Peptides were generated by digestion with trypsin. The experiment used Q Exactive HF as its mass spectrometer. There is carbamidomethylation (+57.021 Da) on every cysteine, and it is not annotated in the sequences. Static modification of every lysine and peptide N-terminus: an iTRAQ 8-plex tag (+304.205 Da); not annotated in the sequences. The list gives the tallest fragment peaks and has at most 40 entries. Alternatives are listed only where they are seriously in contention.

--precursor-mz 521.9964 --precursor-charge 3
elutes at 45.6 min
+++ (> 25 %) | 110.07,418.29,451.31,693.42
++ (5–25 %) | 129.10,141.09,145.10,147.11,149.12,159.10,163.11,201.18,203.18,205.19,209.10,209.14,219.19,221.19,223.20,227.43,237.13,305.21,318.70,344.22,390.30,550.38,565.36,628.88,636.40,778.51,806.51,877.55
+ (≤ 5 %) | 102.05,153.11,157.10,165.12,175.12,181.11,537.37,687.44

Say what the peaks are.
immonium H	110.07
internal HV-CO	209.14
internal HV	237.13
intact tag	305.21
y3(2+)	344.22
a1	390.30
b1	418.29
y1	451.31
a2	537.37
y2	550.38
b2	565.36
b3	636.40
y3	687.44
b4	693.42
a5	778.51
b5	806.51
b6	877.55

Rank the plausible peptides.
  LFAGLAHVK (confidence 99%)

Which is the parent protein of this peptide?
L-gulonate 3-dehydrogenase (CRYL1, A0A452FC66), residues 134 to 142 (shared; other genes: 2).